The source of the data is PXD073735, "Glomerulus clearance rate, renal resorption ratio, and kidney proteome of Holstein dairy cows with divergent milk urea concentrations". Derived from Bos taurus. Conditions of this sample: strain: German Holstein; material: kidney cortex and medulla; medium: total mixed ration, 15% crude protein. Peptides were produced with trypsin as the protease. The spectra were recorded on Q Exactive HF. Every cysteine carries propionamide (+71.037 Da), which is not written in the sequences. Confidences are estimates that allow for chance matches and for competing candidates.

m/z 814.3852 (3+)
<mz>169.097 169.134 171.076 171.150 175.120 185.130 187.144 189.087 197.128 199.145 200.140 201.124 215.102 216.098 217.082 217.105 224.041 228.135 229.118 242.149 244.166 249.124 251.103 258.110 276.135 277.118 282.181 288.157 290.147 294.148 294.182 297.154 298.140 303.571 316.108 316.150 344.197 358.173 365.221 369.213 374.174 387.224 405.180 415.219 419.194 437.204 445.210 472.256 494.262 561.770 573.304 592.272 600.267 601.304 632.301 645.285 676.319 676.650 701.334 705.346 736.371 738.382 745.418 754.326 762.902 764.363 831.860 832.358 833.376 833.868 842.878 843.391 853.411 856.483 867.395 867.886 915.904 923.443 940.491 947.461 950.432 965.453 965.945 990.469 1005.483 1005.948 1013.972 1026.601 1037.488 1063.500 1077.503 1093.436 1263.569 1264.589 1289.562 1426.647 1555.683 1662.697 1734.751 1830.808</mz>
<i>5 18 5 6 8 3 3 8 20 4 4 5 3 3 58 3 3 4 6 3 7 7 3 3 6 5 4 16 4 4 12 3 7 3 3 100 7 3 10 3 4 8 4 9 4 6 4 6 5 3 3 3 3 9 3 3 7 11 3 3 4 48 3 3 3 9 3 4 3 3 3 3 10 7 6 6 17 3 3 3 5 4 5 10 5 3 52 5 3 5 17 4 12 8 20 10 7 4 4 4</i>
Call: TDVVPVFQEYWSHDPFEAFK
Probability correct: 99%
Mods: none | Explained intensity: 68% | Bonds covered: 15 of 19 | From protein: N-acyl-aliphatic-L-amino acid amidohydrolase (ACY1, F6REA4) | Taxon: Bos taurus | Neutral mass: 2440.134 Da | Cleavage: one end was not made by the enzyme
Peak assignments: int. VP-CO 169.134, int. VV-CO 171.150, a2 189.087, int. VP 197.128, int. VV 199.145, int. DV 215.102, b2 217.082, int. FE-CO 249.124, int. QE 258.110, int. FQ 276.135, int. FE 277.118, a3 288.157, y2 294.182, b3-H2O 298.140, b3 316.150, int. PVF 344.197, y3 365.221, int. PFE 374.174, a4 387.224, int. FQE 405.180, b4 415.219, int. PFEA 445.210, int. PVFQ 472.256, y4 494.262, y10^2+ 632.301, y6 738.382, int. PVFQEY 764.363, y13-H2O^2+ 833.376, y13-NH3^2+ 833.868, b14-H2O^2+ 843.391, y7 853.411, y14^2+ 915.904, y15^2+ 965.453, b16-NH3^2+ 965.945, y8 990.469, y16^2+ 1013.972, y17^2+ 1063.500, y9 1077.503, y10 1263.569, y11 1426.647, y12 1555.683, y14 1830.808